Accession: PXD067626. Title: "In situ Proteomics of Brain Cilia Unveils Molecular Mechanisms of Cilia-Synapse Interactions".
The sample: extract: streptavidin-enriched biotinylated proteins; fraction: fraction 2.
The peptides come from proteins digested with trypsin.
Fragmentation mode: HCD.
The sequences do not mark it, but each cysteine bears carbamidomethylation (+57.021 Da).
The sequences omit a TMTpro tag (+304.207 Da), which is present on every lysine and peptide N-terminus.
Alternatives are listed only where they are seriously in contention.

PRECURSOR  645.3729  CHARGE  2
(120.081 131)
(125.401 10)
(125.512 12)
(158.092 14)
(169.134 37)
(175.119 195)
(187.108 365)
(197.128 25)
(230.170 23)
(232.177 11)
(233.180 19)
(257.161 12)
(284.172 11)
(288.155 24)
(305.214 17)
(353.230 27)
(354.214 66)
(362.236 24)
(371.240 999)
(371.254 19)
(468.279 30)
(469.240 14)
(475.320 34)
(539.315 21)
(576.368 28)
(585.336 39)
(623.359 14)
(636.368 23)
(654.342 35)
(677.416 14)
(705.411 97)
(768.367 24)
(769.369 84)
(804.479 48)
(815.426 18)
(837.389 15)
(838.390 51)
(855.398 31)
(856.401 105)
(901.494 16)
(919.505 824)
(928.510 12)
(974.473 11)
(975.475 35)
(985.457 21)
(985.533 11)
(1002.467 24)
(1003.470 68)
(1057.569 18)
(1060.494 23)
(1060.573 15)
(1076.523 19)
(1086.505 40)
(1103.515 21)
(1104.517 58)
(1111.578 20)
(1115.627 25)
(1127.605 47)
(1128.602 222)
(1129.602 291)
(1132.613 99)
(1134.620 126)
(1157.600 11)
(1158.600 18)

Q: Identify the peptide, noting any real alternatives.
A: GLTEVDPVR
Probability: 99%

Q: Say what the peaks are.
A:
371.240: y3
919.505: b6
175.119: y1
705.411: b4
354.214: y3-NH3
804.479: b5
585.336: y5
169.134: PV-CO internal
475.320: b2
576.368: b3
353.230: y3-H2O
197.128: PV internal
1115.627: b8
362.236: b1
636.368: p-H2O^2
815.426: y7
305.214: cleaved tag
901.494: b6-H2O
158.092: y1-NH3
469.240: y4-NH3
677.416: a4
928.510: y8
257.161: y2-NH3

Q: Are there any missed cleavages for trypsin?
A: Count: 0.

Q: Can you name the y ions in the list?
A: y1, y3, y5, y7 and y8.

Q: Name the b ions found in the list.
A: b1, b2, b3, b4, b5, b6 and b8.

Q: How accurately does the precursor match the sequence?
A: From the calculated m/z, 645.3729, an error of +0.1 ppm follows.